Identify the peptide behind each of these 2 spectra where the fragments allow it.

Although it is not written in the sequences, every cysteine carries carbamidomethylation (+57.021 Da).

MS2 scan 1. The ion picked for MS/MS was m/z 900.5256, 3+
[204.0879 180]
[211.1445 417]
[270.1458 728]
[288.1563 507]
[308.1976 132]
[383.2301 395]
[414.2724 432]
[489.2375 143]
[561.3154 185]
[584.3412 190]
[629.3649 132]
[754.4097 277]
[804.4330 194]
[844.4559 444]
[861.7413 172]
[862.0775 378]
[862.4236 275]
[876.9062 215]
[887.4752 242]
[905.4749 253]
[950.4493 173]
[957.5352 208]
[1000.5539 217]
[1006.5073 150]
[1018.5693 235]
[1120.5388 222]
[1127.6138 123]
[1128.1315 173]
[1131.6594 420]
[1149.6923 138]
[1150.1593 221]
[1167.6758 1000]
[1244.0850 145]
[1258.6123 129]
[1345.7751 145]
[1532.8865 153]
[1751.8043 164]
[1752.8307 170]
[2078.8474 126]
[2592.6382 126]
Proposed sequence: SVTIPVIGGHSGVTIIPLLSQSQPAVK picked at isotope +1
Match probability: 0.60
Explained peaks: 414.2724 is y4 | 629.3649 is y6 | 844.4559 is y8 | 957.5352 is y9 | 1167.6758 is y11 | 584.3412 is y11(2+) | 288.1563 is b3 | 270.1458 is b3-18 | 383.2301 is b4-18 | 561.3154 is int(PVIGGH)

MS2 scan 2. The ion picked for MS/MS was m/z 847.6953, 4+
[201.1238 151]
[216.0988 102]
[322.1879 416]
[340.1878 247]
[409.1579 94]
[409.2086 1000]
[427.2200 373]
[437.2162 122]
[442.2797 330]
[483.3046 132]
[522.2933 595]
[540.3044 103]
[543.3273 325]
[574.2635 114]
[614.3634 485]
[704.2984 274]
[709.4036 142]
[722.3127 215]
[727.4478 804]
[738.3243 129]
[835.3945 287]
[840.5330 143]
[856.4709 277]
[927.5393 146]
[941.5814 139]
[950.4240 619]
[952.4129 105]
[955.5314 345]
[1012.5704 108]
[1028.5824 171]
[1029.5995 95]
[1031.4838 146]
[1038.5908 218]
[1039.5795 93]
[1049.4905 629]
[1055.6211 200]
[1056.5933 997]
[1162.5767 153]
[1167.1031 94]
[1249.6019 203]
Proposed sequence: NVIRPEFVTPN(deam)EESEQTTFINTILATGPIR
Match probability: 0.50
Next best: NVIRPEFVTPNEESEQTTFINTILATGPIR picked at isotope +1 (0.25); NVIRPEFVTPNEESEQ(deam)TTFINTILATGPIR (0.15)
A deamidated peptide is hard to tell from a heavier isotope of the unmodified one.
Explained peaks (top candidate): 442.2797 is y4 | 543.3273 is y5 | 614.3634 is y6 | 727.4478 is y7 | 840.5330 is y8 | 941.5814 is y9 | 1055.6211 is y10 | 483.3046 is b4 | 709.4036 is b6 | 856.4709 is b7 | 955.5314 is b8 | 1056.5933 is b9 | 927.5393 is a8 | 201.1238 is int(VT) | 216.0988 is int(NT)

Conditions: Species of origin: Galleria mellonella. Saliva diluted in Tris-Cl/NaCl/DTT/glycerol buffer; tryptic peptides separated on Easy-nLC 1000 with PepMap C18 (15 cm), 60 min gradient; Q Exactive HF, data-dependent top-15 HCD, positive mode; Sequest/Proteome Discoverer search. The sample: material: saliva; time: larva; medium: beeswax. Proteins were subjected to digestion with trypsin. Data were collected on Q Exactive HF.